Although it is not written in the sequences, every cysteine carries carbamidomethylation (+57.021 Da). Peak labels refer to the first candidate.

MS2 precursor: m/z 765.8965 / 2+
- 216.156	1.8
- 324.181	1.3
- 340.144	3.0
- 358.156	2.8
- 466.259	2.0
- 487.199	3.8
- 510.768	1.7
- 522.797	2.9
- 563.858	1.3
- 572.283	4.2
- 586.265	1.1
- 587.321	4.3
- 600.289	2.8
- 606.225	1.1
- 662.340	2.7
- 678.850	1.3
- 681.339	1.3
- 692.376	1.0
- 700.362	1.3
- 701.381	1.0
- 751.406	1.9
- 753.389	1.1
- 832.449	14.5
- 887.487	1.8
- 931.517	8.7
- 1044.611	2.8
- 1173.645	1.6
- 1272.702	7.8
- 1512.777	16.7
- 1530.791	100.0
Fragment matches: 1530.791 [precursor] | 832.449 [y7] | 931.517 [y8] | 1272.702 [y11] | 587.321 [y10^2+] | 487.199 [b4] | 340.144 [b3-H2O] | 522.797 [y9^2+] | 1044.611 [y9] | 358.156 [b3] | 600.289 [b5] | 662.340 [y5] | 466.259 [y8^2+] | 1173.645 [y10] | 678.850 [b12^2+] | 681.339 [b6-H2O] | 692.376 [y12-H2O^2+] | 701.381 [y12^2+]
Ranked matches: {"EEVEIVGIKEETR": "very strong"}
PTMs: none
Chemical formula: C65H111N17O25
Share of listed intensity explained: 82%
Bonds covered: 8 of 12
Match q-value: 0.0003
Cleavage: one end was not made by the enzyme

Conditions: Peptides were generated by digestion with trypsin.